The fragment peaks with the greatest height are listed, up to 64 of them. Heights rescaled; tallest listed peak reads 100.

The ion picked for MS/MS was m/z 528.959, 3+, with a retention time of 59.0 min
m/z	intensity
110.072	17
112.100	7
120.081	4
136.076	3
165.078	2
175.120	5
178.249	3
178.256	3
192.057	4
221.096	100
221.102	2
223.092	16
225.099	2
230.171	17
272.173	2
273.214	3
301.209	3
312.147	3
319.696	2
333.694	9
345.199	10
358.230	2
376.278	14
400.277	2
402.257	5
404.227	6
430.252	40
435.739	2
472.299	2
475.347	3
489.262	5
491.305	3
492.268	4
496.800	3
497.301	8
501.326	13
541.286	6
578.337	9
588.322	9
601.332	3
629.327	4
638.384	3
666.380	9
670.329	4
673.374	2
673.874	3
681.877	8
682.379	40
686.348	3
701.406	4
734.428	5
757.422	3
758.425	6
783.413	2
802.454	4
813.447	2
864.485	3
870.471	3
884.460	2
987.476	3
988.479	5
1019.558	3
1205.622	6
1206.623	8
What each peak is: 110.072 is immonium H | 175.120 is y1+ | 230.171 is whole tag | 358.230 is b1+ | 404.227 is y4+ | 541.286 is y5+ | 588.322 is b3+ | 670.329 is y6+ | 701.406 is b4+ | 783.413 is y7+ | 802.454 is b5+ | 884.460 is y8+
Sequence: [TMT6plex]-QTEITLEHSAAR (90%)
Modifications: a TMT 6/10/11-plex tag on the N-terminus
Molecular formula: C64[13C]4H114N19[15N]O23
Bonds covered: 8 of 11
Protein match: Cytidylate kinase (cmk, B8G2Q5)
Residues: 65-76
Observed mass: 1583.855 Da

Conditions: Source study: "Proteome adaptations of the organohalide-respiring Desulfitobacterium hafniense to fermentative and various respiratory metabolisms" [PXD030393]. Sample from Desulfitobacterium hafniense DCB-2. Sample conditions: strain: DCB-2; material: cells; extract: OFF-Gel peptide fraction; fraction: 04. Protease used: trypsin. Mass spectrometer Orbitrap Fusion Lumos, fragmentation HCD.